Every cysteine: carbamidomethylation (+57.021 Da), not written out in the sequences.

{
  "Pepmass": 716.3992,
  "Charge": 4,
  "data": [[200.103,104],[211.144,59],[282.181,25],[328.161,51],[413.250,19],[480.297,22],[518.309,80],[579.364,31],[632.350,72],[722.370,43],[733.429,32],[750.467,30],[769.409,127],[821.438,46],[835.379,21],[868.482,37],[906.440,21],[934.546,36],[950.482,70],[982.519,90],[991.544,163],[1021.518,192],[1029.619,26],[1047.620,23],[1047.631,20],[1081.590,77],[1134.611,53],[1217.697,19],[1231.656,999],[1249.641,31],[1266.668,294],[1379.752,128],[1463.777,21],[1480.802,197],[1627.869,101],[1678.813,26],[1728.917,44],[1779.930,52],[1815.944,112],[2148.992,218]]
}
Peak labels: 480.297 -> b4 | 518.309 -> y4 | 579.364 -> b5 | 632.350 -> y5 | 733.429 -> b6-NH3 | 750.467 -> b6 | 769.409 -> y6 | 868.482 -> y7 | 934.546 -> b8 | 982.519 -> y8 | 1029.619 -> b9-H2O | 1047.631 -> b9 | 1081.590 -> y9 | 1217.697 -> b11-H2O | 1249.641 -> y11-NH3 | 1266.668 -> y11 | 1379.752 -> y12 | 1463.777 -> y13-NH3 | 1480.802 -> y13 | 1627.869 -> y14 | 1728.917 -> y15 | 1815.944 -> y16
Leading candidate: TKLHVK[+43.0058]PSISTFTLGQVNVHNPFVR [0.80]; else [+43.0058]-TKLHVKPSISTFTLGQVNVHNPFVR [0.10]
These differ only in where the modification sits.
Protein: Vitellogenin (NEMVEDRAFT_v1g205229, A7S177)

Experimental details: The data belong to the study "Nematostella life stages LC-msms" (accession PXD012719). Source organism: Nematostella vectensis. Digestion was done with trypsin. Source instrument: Q Exactive. Multiply charged fragments may be listed at their singly charged m/z, since the data were charge-deconvoluted.